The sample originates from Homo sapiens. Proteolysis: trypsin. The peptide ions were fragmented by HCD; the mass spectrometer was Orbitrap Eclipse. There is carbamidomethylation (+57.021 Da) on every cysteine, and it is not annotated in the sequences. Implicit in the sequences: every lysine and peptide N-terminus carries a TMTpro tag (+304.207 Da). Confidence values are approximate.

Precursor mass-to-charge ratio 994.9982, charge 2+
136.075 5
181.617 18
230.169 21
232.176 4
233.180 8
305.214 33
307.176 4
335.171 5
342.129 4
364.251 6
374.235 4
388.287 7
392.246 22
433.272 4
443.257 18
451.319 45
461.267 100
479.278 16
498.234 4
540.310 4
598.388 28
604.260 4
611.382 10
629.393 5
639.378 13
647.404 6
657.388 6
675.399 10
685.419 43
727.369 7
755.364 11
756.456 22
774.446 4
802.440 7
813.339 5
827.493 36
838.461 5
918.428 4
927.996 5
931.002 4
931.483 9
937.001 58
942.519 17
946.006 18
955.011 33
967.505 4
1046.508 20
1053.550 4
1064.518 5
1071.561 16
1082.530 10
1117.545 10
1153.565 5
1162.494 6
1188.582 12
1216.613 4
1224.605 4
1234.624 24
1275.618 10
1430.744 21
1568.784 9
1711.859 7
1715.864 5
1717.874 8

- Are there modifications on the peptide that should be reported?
  Yes. Modification(s): phosphorylation on S2.

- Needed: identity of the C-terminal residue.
  Lysine, i.e. K.

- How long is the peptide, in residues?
  It contains 12 residues.

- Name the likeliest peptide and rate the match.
  SS[+79.9663]PVYEDAASFK 99%

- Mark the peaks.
  immonium Y at 136.08 | whole tag at 305.21 | a1 at 364.25 | b1 at 392.25 | y1 at 451.32 | b2-H3PO4 at 461.27 | y2 at 598.39 | internal PVYED at 604.26 | b4-H3PO4 at 657.39 | y3 at 685.42 | a4 at 727.37 | b4 at 755.36 | y4 at 756.46 | y5 at 827.49 | b5 at 918.43 | y6 at 942.52 | p-H3PO4++ at 946.01 | y7-H2O at 1053.55 | b7-H3PO4 at 1064.52 | y7 at 1071.56 | b7 at 1162.49 | y8-H2O at 1216.61 | y8 at 1234.62 | y10 at 1430.74